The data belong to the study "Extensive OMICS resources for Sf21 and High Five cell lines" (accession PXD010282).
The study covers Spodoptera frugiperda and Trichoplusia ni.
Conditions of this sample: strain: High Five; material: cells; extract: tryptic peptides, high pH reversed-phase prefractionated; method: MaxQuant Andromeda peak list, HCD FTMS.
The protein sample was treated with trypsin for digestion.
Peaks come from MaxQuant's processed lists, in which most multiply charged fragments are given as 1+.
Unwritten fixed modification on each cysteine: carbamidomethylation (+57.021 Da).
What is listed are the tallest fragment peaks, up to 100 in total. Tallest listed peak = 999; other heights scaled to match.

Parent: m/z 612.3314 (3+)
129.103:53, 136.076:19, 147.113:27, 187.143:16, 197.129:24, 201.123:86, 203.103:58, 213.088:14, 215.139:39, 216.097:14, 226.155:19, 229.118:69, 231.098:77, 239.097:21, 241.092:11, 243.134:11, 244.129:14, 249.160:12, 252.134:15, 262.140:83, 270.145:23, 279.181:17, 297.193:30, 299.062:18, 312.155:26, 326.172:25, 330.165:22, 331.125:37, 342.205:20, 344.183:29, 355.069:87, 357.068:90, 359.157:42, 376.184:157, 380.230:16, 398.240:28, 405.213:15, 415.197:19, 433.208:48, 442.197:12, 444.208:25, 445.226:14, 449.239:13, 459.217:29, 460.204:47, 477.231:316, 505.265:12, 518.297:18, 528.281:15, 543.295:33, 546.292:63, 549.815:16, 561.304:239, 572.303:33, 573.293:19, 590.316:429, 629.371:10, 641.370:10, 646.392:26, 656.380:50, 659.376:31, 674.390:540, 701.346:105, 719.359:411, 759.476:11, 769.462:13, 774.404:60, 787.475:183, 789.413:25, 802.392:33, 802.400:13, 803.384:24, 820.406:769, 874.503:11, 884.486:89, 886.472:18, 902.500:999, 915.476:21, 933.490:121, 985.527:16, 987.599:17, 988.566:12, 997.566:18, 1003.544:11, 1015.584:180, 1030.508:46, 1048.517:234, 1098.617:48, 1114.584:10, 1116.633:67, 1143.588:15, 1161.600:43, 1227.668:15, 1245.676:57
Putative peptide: KPATYLLDITELTNDK, probability 0.99
Modifications: none
Intensity explained: 93%
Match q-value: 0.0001
Source protein: Sortilin-related receptor (LOC113495973, A0A7E5VR08)
Measured neutral mass: 1833.972 Da
Residues the ladder does not order: K1-P2
Peaks accounted for: 147.113 is y1; 262.140 is y2; 376.184 is y3; 477.231 is y4; 590.316 is y5; 719.359 is y6; 820.406 is y7; 933.490 is y8; 1048.517 is y9; 1161.600 is y10; 226.155 is b2; 297.193 is b3; 398.240 is b4; 561.304 is b5; 674.390 is b6; 787.475 is b7; 902.500 is b8; 1015.584 is b9; 1116.633 is b10; 1245.676 is b11; 129.103 is y1-H2O; 244.129 is y2-H2O; 359.157 is y3-NH3; 459.217 is y4-H2O; 460.204 is y4-NH3; 572.303 is y5-H2O; 573.293 is y5-NH3; 701.346 is y6-H2O; 802.392 is y7-H2O; 803.384 is y7-NH3; 915.476 is y8-H2O; 1030.508 is y9-H2O; 1143.588 is y10-H2O; 279.181 is b3-H2O; 380.230 is b4-H2O; 543.295 is b5-H2O; 656.380 is b6-H2O; 769.462 is b7-H2O; 884.486 is b8-H2O; 997.566 is b9-H2O; 1098.617 is b10-H2O; 549.815 is b10-H2O^2; 1227.668 is b11-H2O; 646.392 is a6; 759.476 is a7; 874.503 is a8; 187.143 is IT-CO internal; 197.129 is IT-H2O internal; 201.123 is LD-CO internal; 203.103 is TE-CO internal; 213.088 is TE-H2O internal; 215.139 is IT internal; 216.097 is TN internal; 229.118 is LD internal; 231.098 is TE internal; 243.134 is EL internal; 252.134 is PAT-H2O internal; 270.145 is PAT internal; 312.155 is DIT-H2O internal; 326.172 is ITE-H2O internal; 330.165 is DIT internal; 331.125 is TND internal; 342.205 is LLD internal; 344.183 is ITE internal; 433.208 is PATY internal; 444.208 is LTND internal; 449.239 is ATYL internal; 505.265 is YLLD internal; 546.292 is PATYL internal; 659.376 is PATYLL internal; 136.076 is imm. Y